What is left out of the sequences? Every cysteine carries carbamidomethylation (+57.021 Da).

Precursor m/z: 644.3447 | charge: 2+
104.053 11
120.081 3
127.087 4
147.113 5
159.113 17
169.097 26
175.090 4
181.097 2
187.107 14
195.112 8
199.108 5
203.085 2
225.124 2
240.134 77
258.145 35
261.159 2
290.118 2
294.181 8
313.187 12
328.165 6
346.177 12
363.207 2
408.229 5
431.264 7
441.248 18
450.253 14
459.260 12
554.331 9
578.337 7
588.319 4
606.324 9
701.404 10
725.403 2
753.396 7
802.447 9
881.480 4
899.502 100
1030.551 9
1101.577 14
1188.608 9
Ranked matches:
1. VSAMPTFLFFK | 0.99
Modifications: none | Molecular formula: C64H94N12O14S | Calculated monoisotopic mass: 1286.6733 Da | Bond coverage: 10 of 10 | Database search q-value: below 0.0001 | From protein: Thioredoxin domain-containing protein (SMACR_02087, A0A8S8ZP57) | Residues: 75-85 | Measured neutral mass: 1286.675 Da
Interpreted peaks:
104.053 11 immonium M
120.081 3 immonium F
127.087 4 n/a
147.113 5 y1
159.113 17 a2
169.097 26 b2-H2O
175.090 4 int(AM-CO)
181.097 2 int(PT-H2O)
187.107 14 b2
195.112 8 n/a
199.108 5 int(PT)
203.085 2 int(AM)
225.124 2 n/a
240.134 77 b3-H2O
258.145 35 b3
261.159 2 int(FL)
290.118 2 int(SAM)
294.181 8 y2
313.187 12 n/a
328.165 6 int(PTF-H2O)
346.177 12 int(PTF)
363.207 2 n/a
408.229 5 int(FLF)
431.264 7 n/a
441.248 18 y3
450.253 14 y7^2
459.260 12 int(PTFL)
554.331 9 y4
578.337 7 n/a
588.319 4 n/a
606.324 9 int(PTFLF)
701.404 10 y5
725.403 2 n/a
753.396 7 int(PTFLFF)
802.447 9 y6
881.480 4 n/a
899.502 100 y7
1030.551 9 n/a
1101.577 14 y9
1188.608 9 y10

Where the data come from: Biological source: Sordaria macrospora. Conditions of this sample: strain: R19027 (wild type); genotype: wild type; genome: PRJNA391581; material: mycelium; time: 7 days; medium: BMM liquid medium; method: trypsin digestion, pH 8. Cleaved with trypsin.